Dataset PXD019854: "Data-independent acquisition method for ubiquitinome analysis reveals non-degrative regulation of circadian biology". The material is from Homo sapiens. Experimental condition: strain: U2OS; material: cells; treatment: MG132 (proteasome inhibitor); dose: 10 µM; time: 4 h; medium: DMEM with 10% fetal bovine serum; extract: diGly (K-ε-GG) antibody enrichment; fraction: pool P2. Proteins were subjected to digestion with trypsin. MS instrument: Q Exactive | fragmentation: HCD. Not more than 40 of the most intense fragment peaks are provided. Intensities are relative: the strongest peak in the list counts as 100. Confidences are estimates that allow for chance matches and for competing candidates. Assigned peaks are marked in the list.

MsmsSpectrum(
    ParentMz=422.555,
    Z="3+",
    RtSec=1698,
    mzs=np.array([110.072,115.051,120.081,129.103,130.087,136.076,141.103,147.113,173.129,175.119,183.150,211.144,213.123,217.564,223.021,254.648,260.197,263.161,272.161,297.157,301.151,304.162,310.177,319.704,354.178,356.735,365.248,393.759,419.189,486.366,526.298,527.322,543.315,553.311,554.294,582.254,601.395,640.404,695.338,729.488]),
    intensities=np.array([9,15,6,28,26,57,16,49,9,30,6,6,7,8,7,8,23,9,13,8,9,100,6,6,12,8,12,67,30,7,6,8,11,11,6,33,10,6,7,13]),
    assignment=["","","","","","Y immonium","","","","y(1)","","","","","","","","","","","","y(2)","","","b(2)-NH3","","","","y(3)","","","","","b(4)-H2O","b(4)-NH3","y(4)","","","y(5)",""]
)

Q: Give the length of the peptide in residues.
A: A total of 9 residues.

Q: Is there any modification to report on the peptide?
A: Yes - a diglycine remnant of ubiquitin on K2.

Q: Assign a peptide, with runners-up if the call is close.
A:
#1 QK[GG]SILYDER: high

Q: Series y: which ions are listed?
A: y1, y2, y3, y4 and y5.

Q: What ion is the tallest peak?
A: Peak at m/z 304.162, assigned y(2): the last 2 residues (ER), charge 1+.

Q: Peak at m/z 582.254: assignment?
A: The ion observed at m/z 582.254 is y(4). It represents the last 4 residues (YDER), charge 1+.